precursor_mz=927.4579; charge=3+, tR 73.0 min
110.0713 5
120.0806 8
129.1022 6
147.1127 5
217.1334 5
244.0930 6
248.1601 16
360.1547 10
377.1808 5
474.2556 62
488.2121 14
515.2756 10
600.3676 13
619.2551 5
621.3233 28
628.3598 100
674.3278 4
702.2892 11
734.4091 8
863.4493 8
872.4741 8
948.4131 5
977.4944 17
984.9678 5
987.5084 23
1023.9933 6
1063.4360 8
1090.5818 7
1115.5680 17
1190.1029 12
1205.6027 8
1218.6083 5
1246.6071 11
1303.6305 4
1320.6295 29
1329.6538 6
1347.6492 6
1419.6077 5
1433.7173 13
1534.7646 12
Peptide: MRNIIPFDQMTIDDLNEIFPETK
Est. probability: 99%
From protein: ATP synthase peripheral stalk subunit d, mitochondrial (Atp5pd, Q9DCX2) | Organism: Mus musculus | Order not fixed by the main ion series: M1-N3, P6-F7, P20-E21
Fragment assignments: b5+ (628.3598) | y4+ (474.2556) | y11+ (1320.6295) | y5+ (621.3233) | b8+ (987.5084) | y8+ (977.4944) | b9+ (1115.5680) | y2+ (248.1601) | int(PFDQ) (488.2121) | a5+ (600.3676) | y12+ (1433.7173) | y20++ (1190.1029) | y13+ (1534.7646) | b10+ (1246.6071) | int(PFD) (360.1547) | b4+ (515.2756) | y10+ (1205.6027) | imm. F (120.0806) | y6+ (734.4091) | b7+ (872.4741) | y7+ (863.4493) | y9+ (1090.5818) | b17++ (1023.9933) | b11+ (1347.6492) | b11-H2O+ (1329.6538) | y1-H2O+ (129.1022) | int(DQ) (244.0930) | y1+ (147.1127) | a10+ (1218.6083) | int(PFDQM) (619.2551) | b11++ (674.3278)

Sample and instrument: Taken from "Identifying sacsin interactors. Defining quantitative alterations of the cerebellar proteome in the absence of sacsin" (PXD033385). Species listed for the study: Homo sapiens and Mus musculus. Sample conditions: strain: C57BL/6; material: cerebellum; genotype: wild type; extract: whole tissue lysate (8 M urea); method: Orbitrap Exploris 480. The enzyme used for digestion was trypsin. Fragmentation was done with HCD.